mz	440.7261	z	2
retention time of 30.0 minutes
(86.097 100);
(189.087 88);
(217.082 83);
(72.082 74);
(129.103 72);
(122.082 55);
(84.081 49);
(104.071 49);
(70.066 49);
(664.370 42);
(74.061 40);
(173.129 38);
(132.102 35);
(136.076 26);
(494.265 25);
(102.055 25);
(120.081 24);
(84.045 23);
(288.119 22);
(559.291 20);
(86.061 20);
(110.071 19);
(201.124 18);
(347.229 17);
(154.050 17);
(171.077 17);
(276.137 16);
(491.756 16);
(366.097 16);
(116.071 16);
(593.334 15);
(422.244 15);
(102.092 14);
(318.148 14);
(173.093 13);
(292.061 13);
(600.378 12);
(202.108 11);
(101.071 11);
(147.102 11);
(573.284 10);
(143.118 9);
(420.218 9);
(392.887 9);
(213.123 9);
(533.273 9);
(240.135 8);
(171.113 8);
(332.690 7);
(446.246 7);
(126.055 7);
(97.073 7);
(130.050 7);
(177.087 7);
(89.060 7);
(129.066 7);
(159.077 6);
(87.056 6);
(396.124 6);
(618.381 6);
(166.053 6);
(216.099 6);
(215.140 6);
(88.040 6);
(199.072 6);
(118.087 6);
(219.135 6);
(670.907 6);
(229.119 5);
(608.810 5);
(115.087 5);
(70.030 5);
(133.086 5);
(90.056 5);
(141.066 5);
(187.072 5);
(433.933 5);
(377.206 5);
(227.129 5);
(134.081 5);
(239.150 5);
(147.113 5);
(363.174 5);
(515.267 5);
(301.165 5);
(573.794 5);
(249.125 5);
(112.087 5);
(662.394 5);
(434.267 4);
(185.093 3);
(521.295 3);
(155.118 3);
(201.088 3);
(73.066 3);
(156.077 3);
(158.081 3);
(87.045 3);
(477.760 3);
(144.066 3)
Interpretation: SEAVM[Oxidation]KSL
Estimated probability: 0.99
PTMs: oxidation on M5 | Molecular formula: C36H65N9O14S | Precursor mass error: +0.5 ppm | Explained intensity: 42% | From protein: Deoxynucleotidyltransferase terminal-interacting protein 2 (DNTTIP2, Q5QJE6) | Position in protein: 356-363 | Organism: Homo sapiens | Order taken from the database: S1-E2
Ion assignments:
132.102: y1 +L
219.135: y2 +S
347.229: y3 +K
494.265: y4 +M[Oxidation]
593.334: y5 +V
664.370: y6 +A
332.690: y6++
217.082: b2 +SE
288.119: b3 +A
201.124: y2-H2O
199.072: b2-H2O
189.087: a2
318.148: AVM[Oxidation] internal
446.246: AVM[Oxidation]K internal
72.082: imm V
84.045: imm E-H2O
84.081: imm K-NH3
86.097: imm L/I
102.055: imm E

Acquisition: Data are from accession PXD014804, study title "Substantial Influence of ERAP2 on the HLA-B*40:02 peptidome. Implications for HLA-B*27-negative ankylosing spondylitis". Taxon: Homo sapiens. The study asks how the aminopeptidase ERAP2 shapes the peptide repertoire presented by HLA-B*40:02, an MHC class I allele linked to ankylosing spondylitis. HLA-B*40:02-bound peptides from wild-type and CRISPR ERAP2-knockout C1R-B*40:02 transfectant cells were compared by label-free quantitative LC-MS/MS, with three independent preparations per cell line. Sample details: strain: HMy2.C1R transfected with HLA-B*40:02; material: B lymphoblastoid cells; extract: HLA class I-bound peptides (W6/32 immunoaffinity, acid elution). No digest: the peptides were measured without adding a protease. Setup: Q Exactive, HCD.